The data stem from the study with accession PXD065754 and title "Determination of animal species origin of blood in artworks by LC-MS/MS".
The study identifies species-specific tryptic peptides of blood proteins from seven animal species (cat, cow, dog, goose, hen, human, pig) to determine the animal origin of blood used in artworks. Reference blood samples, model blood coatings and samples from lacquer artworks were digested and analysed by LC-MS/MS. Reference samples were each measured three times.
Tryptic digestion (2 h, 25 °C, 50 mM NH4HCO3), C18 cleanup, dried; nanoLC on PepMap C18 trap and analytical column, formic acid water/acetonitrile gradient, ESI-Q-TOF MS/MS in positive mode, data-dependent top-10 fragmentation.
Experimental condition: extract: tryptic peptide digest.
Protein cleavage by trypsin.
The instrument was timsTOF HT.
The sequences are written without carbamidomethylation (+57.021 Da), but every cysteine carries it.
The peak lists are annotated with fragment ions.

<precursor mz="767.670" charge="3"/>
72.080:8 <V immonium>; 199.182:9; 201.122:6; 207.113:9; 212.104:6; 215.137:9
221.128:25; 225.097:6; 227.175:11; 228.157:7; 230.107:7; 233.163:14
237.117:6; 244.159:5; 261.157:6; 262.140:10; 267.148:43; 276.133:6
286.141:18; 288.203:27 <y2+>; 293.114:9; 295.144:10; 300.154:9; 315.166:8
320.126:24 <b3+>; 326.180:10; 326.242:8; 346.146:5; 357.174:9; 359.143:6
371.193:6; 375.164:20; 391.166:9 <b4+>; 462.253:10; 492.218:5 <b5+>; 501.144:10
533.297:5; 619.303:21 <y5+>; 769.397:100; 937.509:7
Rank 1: GDFATGNNNDNTFSQVSEDLR, 0.90
Modifications: none
Formula: C94H141N29O39
Theoretical neutral mass: 2299.9941 Da
Bond coverage: 5 of 20
Organism: Felis catus
Precursor neutral mass: 2299.988 Da
Order not shown by the fragments: G1-F3, G6-V16, S17-D19, L20-R21